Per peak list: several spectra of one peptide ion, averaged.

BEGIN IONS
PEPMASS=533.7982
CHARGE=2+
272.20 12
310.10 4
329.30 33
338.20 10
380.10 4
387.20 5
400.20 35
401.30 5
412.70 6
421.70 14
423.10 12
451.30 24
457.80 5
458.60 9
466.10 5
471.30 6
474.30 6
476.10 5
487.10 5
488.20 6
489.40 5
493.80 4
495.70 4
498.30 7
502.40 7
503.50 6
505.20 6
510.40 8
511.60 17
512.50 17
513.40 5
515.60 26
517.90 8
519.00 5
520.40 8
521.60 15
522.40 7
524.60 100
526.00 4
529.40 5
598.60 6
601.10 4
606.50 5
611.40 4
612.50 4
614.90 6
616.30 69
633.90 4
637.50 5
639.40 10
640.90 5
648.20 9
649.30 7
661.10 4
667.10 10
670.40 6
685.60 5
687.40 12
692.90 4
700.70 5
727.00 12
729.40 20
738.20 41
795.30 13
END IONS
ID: Q(pyro)IILSEAGPR
ID confidence: 99%
Mods: cyclisation to pyroglutamate on Q1
Formula: C47H79N13O15
Theoretical neutral mass: 1065.5819 Da
Organism: Schizosaccharomyces pombe
What each peak is: 524.60 p-H2O++; 616.30 y6; 400.20 y4; 329.30 y3; 451.30 b4; 729.40 y7; 421.70 y8++; 795.30 b8; 272.20 y2; 639.40 a6; 338.20 b3; 520.40 b5-H2O; 401.30 y4 isotope

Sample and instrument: The sample under study is from Schizosaccharomyces pombe. Peptides were fragmented with CID. Fragment m/z values are accurate only to about 0.5.